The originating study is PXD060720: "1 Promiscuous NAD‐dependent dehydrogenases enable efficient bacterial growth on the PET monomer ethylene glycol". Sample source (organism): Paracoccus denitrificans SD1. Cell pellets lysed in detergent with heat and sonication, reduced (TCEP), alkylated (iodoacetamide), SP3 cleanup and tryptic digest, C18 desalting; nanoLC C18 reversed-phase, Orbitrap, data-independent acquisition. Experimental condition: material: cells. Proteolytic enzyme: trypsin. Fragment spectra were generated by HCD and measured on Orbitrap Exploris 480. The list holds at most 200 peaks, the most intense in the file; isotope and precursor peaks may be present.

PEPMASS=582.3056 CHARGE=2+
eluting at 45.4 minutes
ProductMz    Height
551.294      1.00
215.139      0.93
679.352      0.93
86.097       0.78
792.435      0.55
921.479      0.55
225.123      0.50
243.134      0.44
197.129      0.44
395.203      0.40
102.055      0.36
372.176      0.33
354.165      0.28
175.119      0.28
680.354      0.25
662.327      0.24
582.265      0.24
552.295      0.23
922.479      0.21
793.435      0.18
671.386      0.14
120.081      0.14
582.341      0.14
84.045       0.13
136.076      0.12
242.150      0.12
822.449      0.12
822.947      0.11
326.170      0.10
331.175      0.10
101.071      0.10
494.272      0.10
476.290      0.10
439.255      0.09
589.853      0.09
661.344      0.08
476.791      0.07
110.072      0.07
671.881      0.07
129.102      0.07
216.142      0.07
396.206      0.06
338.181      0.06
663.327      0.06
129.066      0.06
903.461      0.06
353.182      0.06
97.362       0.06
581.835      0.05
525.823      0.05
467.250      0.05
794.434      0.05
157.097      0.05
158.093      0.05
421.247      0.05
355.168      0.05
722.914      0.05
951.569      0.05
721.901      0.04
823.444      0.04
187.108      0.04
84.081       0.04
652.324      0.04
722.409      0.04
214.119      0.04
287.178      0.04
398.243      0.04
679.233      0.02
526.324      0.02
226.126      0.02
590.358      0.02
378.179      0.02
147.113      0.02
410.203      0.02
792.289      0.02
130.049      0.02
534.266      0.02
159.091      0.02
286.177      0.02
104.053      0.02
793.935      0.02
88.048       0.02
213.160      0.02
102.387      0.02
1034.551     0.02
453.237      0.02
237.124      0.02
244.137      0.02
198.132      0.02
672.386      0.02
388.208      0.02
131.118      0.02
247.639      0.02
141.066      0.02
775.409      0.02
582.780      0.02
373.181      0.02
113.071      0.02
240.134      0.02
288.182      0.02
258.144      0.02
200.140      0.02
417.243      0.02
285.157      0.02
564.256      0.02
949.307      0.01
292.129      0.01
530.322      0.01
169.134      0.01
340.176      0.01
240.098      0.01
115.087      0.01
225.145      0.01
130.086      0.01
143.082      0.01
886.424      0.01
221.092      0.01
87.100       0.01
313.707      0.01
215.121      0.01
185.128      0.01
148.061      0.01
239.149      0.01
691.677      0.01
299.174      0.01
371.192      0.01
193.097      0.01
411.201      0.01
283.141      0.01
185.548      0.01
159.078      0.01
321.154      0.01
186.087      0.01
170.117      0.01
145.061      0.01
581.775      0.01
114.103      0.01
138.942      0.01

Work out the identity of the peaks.
Imm-E-H2O (84.05) | Imm-L/I (86.10) | Imm-L/I M+1 (87.10) | Imm-Q (101.07) | a1 (102.06) | int GV-CO (129.10) | Imm-Y (136.08) | int GV (157.10) | y1-NH3 (158.09) | y1 (175.12) | int QG (186.09) | int GY-CO (193.10) | int GVG (214.12) | int GVG M+1 (215.12) | a2 (215.14) | a2 M+1 (216.14) | int GY (221.09) | b2-H2O (225.12) | b2-H2O M+1 (226.13) | int IQ (242.15) | b2 (243.13) | b2 M+1 (244.14) | int QGV (285.16) | int IQG (299.17) | y2-NH3 (321.15) | y2 (338.18) | y6(2+) (340.18) | int EIQ-H2O (353.18) | b3-H2O (354.17) | b3-H2O M+1 (355.17) | int EIQ (371.19) | b3 (372.18) | b3 M+1 (373.18) | y3-NH3 (378.18) | y7-NH3(2+) (388.21) | y3 (395.20) | y3 M+1 (396.21) | int IQGV (398.24) | b4-H2O (467.25) | y4 (494.27) | y5-NH3 (534.27) | y5 (551.29) | y5 M+1 (552.30) | b6-H2O (652.32) | y6-NH3 (662.33) | y6-NH3 M+1 (663.33) | y6 (679.35) | y6 M+1 (680.35) | y7-NH3 (775.41) | y7 (792.44) | y7 M+1 (793.44) | y7 M+2 (794.43) | y8-H2O (903.46) | y8 (921.48) | y8 M+1 (922.48)

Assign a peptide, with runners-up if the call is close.
ELEIQGVGYR
Match confidence: 99%

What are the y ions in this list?
y1, y2, y3, y4, y5, y6, y7 and y8.